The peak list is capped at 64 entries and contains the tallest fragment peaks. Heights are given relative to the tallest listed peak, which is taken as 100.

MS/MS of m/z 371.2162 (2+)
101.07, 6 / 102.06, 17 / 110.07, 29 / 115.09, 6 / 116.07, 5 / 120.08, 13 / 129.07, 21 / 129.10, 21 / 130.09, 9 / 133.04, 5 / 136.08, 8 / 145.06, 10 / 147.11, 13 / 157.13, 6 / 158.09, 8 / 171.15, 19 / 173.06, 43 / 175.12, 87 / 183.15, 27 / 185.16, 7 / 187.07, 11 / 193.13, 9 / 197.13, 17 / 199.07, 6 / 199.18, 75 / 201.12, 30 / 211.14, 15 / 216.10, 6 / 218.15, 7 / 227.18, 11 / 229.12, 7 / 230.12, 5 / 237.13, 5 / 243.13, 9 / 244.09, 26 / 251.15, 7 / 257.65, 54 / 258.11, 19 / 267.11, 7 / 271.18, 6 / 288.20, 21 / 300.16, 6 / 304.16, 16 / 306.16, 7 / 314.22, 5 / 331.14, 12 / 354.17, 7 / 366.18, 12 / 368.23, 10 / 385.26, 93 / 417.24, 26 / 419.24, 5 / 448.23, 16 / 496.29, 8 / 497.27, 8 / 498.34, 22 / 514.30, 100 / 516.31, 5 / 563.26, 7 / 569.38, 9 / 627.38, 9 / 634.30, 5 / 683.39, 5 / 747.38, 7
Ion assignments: 145.06 -> a2; 158.09 -> y1-NH3; 173.06 -> b2; 175.12 -> y1; 216.10 -> a3; 244.09 -> b3; 271.18 -> y2-NH3; 288.20 -> y2; 368.23 -> y3-NH3; 385.26 -> y3; 498.34 -> y4; 569.38 -> y5
Top candidate: DGALPLR (near certain, 99%)
Modified residues: none
Calculated monoisotopic mass: 740.4181 Da
Precursor error: -0.3 ppm
Backbone bonds with an ion: 5 of 6
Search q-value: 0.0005
Source protein: Protein NRD1 (NRD1, P53617)
Taxon: Saccharomyces cerevisiae

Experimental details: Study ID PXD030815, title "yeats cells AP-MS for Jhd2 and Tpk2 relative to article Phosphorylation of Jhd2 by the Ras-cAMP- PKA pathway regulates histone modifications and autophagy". Derived from Saccharomyces cerevisiae. The sample: material: affinity-purified protein complexes from cell lysate; medium: YPD rich medium; time: grown to OD600 1.0; extract: anti-FLAG or IgG bead affinity purification, on-bead trypsin digest. The proteins had been digested by trypsin. The peptide ions were fragmented by HCD; the mass spectrometer was Q Exactive HF.